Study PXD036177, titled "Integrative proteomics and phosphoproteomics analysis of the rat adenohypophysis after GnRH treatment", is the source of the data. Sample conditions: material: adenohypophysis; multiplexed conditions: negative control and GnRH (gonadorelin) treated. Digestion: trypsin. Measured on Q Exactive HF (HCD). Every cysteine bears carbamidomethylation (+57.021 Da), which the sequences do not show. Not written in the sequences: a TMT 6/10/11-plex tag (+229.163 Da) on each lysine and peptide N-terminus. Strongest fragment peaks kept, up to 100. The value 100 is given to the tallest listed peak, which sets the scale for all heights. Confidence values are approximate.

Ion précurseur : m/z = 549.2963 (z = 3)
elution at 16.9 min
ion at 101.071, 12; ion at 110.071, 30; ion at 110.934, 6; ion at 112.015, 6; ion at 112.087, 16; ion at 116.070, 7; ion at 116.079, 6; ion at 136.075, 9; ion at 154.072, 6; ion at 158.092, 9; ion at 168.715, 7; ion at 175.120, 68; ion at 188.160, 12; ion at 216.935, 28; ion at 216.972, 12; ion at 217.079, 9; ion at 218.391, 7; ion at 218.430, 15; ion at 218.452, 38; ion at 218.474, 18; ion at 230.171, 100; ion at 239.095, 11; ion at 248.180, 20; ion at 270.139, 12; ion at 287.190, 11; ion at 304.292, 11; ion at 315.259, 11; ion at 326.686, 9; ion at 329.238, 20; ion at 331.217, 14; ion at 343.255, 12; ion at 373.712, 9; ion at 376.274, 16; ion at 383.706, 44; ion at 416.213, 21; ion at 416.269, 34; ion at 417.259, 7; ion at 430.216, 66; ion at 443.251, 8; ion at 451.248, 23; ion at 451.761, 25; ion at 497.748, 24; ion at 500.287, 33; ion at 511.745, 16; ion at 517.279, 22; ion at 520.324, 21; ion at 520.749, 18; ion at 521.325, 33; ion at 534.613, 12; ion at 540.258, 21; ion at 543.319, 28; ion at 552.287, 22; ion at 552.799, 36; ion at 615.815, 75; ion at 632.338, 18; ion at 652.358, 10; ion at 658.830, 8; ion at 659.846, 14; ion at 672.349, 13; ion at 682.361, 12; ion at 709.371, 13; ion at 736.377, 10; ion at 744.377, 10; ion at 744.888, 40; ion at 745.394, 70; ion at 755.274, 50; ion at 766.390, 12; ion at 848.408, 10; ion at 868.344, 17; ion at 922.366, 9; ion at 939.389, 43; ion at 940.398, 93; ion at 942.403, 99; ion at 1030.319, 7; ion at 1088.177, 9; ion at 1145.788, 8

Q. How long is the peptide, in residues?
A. 12 residues in total.

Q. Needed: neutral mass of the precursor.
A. In daltons, 1644.867, from (m/z − 1.00728) × 3.

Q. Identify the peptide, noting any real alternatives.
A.
* TPDRVSETDIQR: 0.99

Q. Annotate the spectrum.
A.
230.17  cleaved tag
615.82  b9 2+
175.12  y1
416.27  y3
552.29  y9 2+
632.34  y5
112.09  immonium R-NH3
331.22  b1
672.35  b10 2+
101.07  immonium Q
682.36  b4-NH3
736.38  b11 2+
848.41  y7
158.09  y1-NH3
443.25  b6 2+

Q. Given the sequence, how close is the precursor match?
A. Referenced to the computed m/z of 549.2951, the error is +2.2 ppm.

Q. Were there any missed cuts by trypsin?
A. Total missed: 1 (after R4).

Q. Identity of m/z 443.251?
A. m/z 443.251 corresponds to b6 2+, i.e. the first 6 residues (TPDRVS), charge 2+.